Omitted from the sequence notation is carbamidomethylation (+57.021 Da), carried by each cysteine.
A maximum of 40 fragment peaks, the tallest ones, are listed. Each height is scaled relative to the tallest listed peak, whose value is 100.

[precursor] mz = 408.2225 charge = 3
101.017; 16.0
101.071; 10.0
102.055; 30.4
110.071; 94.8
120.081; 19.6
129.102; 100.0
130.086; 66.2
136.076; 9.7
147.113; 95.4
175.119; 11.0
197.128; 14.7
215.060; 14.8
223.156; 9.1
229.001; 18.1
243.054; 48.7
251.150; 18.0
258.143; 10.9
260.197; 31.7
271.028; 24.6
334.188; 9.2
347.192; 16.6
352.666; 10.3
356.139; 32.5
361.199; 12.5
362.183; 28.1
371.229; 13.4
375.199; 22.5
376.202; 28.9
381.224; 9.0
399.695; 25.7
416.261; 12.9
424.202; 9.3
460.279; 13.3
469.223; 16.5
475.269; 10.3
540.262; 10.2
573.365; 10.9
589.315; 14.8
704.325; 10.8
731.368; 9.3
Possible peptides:
#1 QLHLNNNELK (highly likely)
Formula: C52H87N17O17; Calculated mass: 1221.6466 Da; Bonds covered: 3 of 9; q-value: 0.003; Protein: SLIT and NTRK-like protein 4 (SLITRK4, Q8IW52); Organism: Homo sapiens
Annotation:
101.017; 16.0 none
101.071; 10.0 a1
102.055; 30.4 immonium E
110.071; 94.8 immonium H
120.081; 19.6 none
129.102; 100.0 y1-H2O
130.086; 66.2 y1-NH3
136.076; 9.7 none
147.113; 95.4 y1
175.119; 11.0 none
197.128; 14.7 none
215.060; 14.8 none
223.156; 9.1 none
229.001; 18.1 none
243.054; 48.7 none
251.150; 18.0 none
258.143; 10.9 none
260.197; 31.7 y2
271.028; 24.6 none
334.188; 9.2 none
347.192; 16.6 none
352.666; 10.3 none
356.139; 32.5 none
361.199; 12.5 b3-H2O
362.183; 28.1 b3-NH3
371.229; 13.4 y3-H2O
375.199; 22.5 none
376.202; 28.9 none
381.224; 9.0 none
399.695; 25.7 none
416.261; 12.9 none
424.202; 9.3 none
460.279; 13.3 none
469.223; 16.5 none
475.269; 10.3 b4-NH3
540.262; 10.2 none
573.365; 10.9 none
589.315; 14.8 b5-NH3
704.325; 10.8 none
731.368; 9.3 y6

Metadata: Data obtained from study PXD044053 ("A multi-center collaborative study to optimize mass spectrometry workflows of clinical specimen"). The sample is from Homo sapiens. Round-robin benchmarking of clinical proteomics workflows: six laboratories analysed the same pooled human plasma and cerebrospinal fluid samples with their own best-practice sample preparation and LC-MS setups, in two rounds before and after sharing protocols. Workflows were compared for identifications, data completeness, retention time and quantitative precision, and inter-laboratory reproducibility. Pooled plasma or CSF digested with lab-specific protocols (in-gel, in-solution, SP3, PreOmics kits; trypsin or LysC-trypsin), iRT peptides spiked; nano/micro-flow LC on Orbitrap (Exploris, Q Exactive HF/HF-X) or timsTOF, DDA and DIA, ten replicates per setup. Proteolytic enzyme: trypsin. For these spectra the fragmentation method was HCD.